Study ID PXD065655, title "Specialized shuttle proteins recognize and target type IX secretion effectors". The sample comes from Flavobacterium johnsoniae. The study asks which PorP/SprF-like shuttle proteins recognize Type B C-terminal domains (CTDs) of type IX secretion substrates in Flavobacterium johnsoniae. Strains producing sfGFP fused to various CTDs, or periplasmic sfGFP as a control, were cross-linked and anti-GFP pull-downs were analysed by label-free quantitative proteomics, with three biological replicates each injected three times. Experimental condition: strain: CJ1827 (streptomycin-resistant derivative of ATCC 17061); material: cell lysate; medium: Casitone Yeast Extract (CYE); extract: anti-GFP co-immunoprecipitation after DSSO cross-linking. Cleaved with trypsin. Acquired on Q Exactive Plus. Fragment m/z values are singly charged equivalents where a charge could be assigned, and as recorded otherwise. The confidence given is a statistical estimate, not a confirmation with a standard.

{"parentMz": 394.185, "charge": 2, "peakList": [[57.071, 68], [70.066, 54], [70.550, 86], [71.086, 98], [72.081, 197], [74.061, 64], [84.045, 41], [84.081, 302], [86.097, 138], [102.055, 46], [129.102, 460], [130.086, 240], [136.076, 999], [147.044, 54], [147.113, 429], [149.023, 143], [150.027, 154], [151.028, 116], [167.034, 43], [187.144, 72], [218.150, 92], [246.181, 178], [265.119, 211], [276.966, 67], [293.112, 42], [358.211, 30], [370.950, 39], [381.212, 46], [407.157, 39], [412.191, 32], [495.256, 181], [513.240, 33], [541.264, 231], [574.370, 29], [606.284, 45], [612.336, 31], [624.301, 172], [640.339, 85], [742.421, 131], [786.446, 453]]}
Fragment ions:
mz,ion
147.11,y1 +K
218.15,y2 +A
381.21,y3 +Y
624.30,y6 +DAG
407.16,b4
129.10,y1-H2O
130.09,y1-NH3
606.28,y6-H2O
84.08,imm(K-NH3)
136.08,imm(Y)
First choice: YDAGYAK
Certainty: 95%
Runners-up: nothing close
Calculated monoisotopic mass: 786.3548 Da
Bonds covered: 4 of 6
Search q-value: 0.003